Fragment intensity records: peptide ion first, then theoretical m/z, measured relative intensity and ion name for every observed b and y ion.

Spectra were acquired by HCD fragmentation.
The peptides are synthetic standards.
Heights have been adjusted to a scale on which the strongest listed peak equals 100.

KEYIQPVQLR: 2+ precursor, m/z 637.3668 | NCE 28
(175.119 6) y1
(258.145 13) b2
(288.203 3) y2
(306.695 1) y5++
(370.724 1) y6++
(416.262 4) y3
(421.208 14) b3
(427.266 1) y7++
(508.798 2) y8++
(515.330 2) y4
(534.292 17) b4
(573.319 1) y9++
(612.383 100) y5
(662.351 16) b5
(740.441 58) y6
(759.404 1) b6
(853.525 30) y7
(858.472 2) b7
(986.531 2) b8
(1016.589 53) y8
(1099.615 2) b9
(1145.631 33) y9

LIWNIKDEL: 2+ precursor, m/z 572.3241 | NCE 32
(132.102 14) y1
(227.175 33) b2
(376.171 3) y3
(413.255 4) b3
(459.240 4) y7++
(504.266 69) y4
(506.777 3) b8++
(515.782 2) y8++
(527.298 8) b4
(617.350 39) y5
(731.393 45) y6
(917.473 100) y7
(1012.546 9) b8
(1030.557 6) y8

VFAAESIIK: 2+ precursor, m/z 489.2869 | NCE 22
(147.113 2) y1
(247.144 41) b2
(260.197 1) y2
(318.181 7) b3
(366.219 1) y7++
(373.281 1) y3
(389.218 1) b4
(439.753 10) y8++
(460.313 2) y4
(518.261 1) b5
(589.356 5) y5
(605.293 1) b6
(660.393 17) y6
(718.377 1) b7
(731.430 100) y7
(831.461 1) b8
(878.498 17) y8

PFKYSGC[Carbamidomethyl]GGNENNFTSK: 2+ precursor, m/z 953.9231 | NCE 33
(147.113 8) y1
(234.145 22) y2
(245.128 32) b2
(335.193 25) y3
(373.223 29) b3
(482.261 12) y4
(536.287 37) b4
(596.304 10) y5
(623.319 12) b5
(680.340 6) b6
(710.347 14) y6
(713.296 5) b13++
(767.815 2) y14++
(786.830 2) b14++
(831.862 41) y15++
(837.354 1) b15++
(839.389 8) y7
(840.371 10) b7
(897.392 5) b8
(905.397 15) y16++
(954.414 100) b9
(1010.454 8) y9
(1067.475 21) y10
(1068.457 11) b10
(1197.499 5) b11
(1227.506 9) y11
(1284.527 25) y12
(1311.542 5) b12
(1371.559 38) y13
(1425.585 3) b13
(1534.623 25) y14
(1572.654 2) b14

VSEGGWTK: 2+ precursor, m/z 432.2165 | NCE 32
(147.113 6) y1
(187.108 17) b2
(248.160 30) y2
(434.240 9) y3
(491.261 8) y4
(548.283 45) y5
(677.325 42) y6
(764.357 100) y7

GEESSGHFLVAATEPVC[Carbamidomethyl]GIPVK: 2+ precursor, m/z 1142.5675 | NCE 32
(147.113 21) y1
(187.071 2) b2
(246.181 7) y2
(316.114 2) b3
(343.234 100) y3
(456.318 5) y4
(513.340 8) y5
(547.199 1) b6
(593.280 1) b12++
(643.804 1) b13++
(673.370 12) y6
(684.258 28) b7
(708.326 1) b14++
(756.852 1) b15++
(831.327 38) b8
(869.491 28) y8
(886.401 1) b17++
(897.982 1) y17++
(914.912 2) b18++
(944.411 30) b9
(985.014 2) y19++
(998.534 7) y9
(1043.479 32) b10
(1049.536 2) y20++
(1069.515 1) b21++
(1099.582 9) y10
(1114.516 18) b11
(1170.619 13) y11
(1185.553 12) b12
(1241.656 25) y12
(1286.601 6) b13
(1340.724 14) y13
(1415.644 17) b14
(1453.808 12) y14
(1600.877 8) y15
(1611.765 3) b16
(1828.817 3) b18
(1941.901 7) b19

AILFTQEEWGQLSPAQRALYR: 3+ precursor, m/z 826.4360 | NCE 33
(175.119 16) y1
(185.128 72) b2
(298.213 34) b3
(338.182 2) y2
(445.281 3) b4
(487.780 11) y8++
(522.303 3) y4
(531.296 13) y9++
(546.329 3) b5
(587.838 9) y10++
(651.867 9) y11++
(680.378 35) y12++
(773.418 57) y13++
(837.939 39) y14++
(902.460 54) y15++
(966.490 39) y16++
(1017.014 100) y17++
(1061.585 9) y9
(1090.548 75) y18++
(1118.552 5) b9
(1147.090 43) y19++